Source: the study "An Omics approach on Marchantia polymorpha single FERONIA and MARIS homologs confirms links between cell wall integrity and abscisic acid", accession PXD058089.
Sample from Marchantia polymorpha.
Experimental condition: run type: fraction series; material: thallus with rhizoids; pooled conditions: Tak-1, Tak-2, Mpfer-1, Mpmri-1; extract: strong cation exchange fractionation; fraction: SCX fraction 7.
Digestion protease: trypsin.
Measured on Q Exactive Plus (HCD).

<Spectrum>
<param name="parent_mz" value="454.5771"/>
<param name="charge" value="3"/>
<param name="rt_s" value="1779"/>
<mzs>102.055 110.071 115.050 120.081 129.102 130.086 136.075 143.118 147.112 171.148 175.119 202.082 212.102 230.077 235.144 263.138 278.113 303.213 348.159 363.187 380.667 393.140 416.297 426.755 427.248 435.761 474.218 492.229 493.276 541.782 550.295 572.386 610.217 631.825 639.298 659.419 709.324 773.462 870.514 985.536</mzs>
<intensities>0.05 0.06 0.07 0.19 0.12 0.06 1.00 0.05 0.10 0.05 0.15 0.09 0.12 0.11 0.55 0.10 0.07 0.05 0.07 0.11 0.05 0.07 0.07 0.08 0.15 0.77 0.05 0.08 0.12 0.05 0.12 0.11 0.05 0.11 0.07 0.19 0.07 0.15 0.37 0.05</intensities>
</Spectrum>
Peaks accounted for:
136.08 → imm(Y)
435.76 → y8²⁺
235.14 → a2
870.51 → y8
659.42 → y6
773.46 → y7
427.25 → y8-NH3²⁺
175.12 → y1
550.30 → y10²⁺
212.10 → internal PN
493.28 → y9²⁺
572.39 → y5
230.08 → internal ND
631.83 → y11²⁺
263.14 → b2
202.08 → internal NS
426.76 → y8-H2O²⁺
416.30 → y3
393.14 → internal YND
278.11 → internal YN
541.78 → y10-NH3²⁺
303.21 → y2
985.54 → y9
Likeliest peptide: VYNDPNSGVIKR
P(correct): 0.99
Chemical formula: C59H96N18O19; Theoretical neutral mass: 1360.7099 Da; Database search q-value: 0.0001; From protein: Single-stranded DNA-binding protein (AXG93_1390s1230, A0A176W7U1); Location: 200-211; Order not shown by the fragments: G8-V9
Probable second peptide in the scan: GGNDHEIFESEK (3+, m/z 454.54): b2 115.05, y1 147.11, y3 363.19, y4 492.23, b6 610.22, y5 639.30